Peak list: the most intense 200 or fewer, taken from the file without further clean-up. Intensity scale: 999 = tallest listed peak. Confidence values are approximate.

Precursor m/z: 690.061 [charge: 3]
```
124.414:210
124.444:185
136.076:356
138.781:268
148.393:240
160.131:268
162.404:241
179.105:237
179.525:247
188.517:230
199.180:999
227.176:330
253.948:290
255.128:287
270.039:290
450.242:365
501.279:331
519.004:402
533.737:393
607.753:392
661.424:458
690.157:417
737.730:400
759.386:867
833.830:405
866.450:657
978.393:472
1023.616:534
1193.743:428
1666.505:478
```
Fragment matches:
136.076 Imm-Y
199.180 a2
227.176 b2
1023.616 y9
1193.743 y11
Rank 1: LIDGYLAEVAPDVNLKLPK
Certainty: 0.60
Could also be: none found
Precursor neutral mass: 2067.161 Da

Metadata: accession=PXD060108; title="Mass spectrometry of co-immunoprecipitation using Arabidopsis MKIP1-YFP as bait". Origin (species): Arabidopsis thaliana. The proteins had been digested by trypsin. Instrument of acquisition: Q Exactive. Note that fragments of known charge are reported as if singly charged.